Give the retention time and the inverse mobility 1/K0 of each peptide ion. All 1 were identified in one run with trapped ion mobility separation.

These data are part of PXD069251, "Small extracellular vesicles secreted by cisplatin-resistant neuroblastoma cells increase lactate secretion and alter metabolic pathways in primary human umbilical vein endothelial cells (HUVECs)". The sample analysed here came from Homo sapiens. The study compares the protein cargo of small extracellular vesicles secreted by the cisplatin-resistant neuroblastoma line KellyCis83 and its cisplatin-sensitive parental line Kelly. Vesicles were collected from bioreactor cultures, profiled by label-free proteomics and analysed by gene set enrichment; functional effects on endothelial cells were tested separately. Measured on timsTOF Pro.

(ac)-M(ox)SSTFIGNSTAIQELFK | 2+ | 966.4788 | 53.8 min | 1.134